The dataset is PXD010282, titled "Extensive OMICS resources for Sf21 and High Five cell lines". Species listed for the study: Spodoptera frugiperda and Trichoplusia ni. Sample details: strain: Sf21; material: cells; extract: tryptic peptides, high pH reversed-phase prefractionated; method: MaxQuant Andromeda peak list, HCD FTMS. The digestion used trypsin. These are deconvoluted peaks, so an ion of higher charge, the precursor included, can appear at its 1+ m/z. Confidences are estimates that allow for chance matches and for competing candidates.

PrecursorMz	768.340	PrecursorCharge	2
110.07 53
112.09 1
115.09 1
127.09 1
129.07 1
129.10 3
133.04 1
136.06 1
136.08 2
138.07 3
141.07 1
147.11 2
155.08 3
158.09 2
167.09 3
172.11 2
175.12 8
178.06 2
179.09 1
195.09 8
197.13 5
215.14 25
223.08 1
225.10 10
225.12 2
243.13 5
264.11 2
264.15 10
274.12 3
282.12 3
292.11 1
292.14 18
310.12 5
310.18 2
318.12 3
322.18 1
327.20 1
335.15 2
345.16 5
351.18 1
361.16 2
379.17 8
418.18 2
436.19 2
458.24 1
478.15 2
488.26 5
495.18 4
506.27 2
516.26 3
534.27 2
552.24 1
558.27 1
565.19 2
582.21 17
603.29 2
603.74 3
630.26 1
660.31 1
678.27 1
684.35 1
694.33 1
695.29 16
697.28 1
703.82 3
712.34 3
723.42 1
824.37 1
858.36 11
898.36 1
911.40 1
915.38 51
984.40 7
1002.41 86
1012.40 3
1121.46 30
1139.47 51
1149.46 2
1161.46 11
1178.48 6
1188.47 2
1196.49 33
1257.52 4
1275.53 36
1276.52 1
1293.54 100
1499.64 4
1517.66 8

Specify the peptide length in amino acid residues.
13 residues.

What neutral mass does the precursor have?
Multiplying (m/z − 1.00728) by 2 gives a neutral mass of 1534.665 Da.

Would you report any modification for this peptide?
Modified: yes (carbamidomethylation on C11 and carbamidomethylation on C12).

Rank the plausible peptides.
ELPGHSGYLSC[Carbamidomethyl]C[Carbamidomethyl]R, 99%

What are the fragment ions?
| m/z | ion |
|---|---|
| 110.07 | immonium H |
| 112.09 | immonium R-NH3 |
| 127.09 | internal PG-CO |
| 133.04 | immonium C(cam) |
| 136.08 | immonium Y |
| 155.08 | internal PG |
| 158.09 | y1-NH3 |
| 167.09 | internal GH-CO |
| 175.12 | y1 |
| 195.09 | internal GH |
| 215.14 | a2 |
| 225.10 | internal HS |
| 225.12 | b2-H2O |
| 243.13 | b2 |
| 264.11 | internal GHS-H2O |
| 282.12 | internal GHS |
| 292.14 | internal PGH |
| 318.12 | y2-NH3 |
| 322.18 | b3-H2O |
| 335.15 | y2 |
| 379.17 | internal PGHS |
| 436.19 | internal PGHSG |
| 478.15 | y3-NH3 |
| 495.18 | y3 |
| 506.27 | a5 |
| 516.26 | b5-H2O |
| 534.27 | b5 |
| 565.19 | y4-NH3 |
| 582.21 | y4 |
| 603.29 | b6-H2O |
| 660.31 | b7-H2O |
| 678.27 | y5-NH3 |
| 695.29 | y5 |
| 703.82 | y12^2 |
| 858.36 | y6 |
| 898.36 | y7-NH3 |
| 915.38 | y7 |
| 984.40 | y8-H2O |
| 1002.41 | y8 |
| 1121.46 | y9-H2O |
| 1139.47 | y9 |
| 1178.48 | y10-H2O |
| 1196.49 | y10 |
| 1275.53 | y11-H2O |
| 1276.52 | y11-NH3 |
| 1293.54 | y11 |

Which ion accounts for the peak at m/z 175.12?
The ion y1 accounts for m/z 175.12: the last residue (R), charge 1+.

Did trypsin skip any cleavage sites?
No missed cleavages.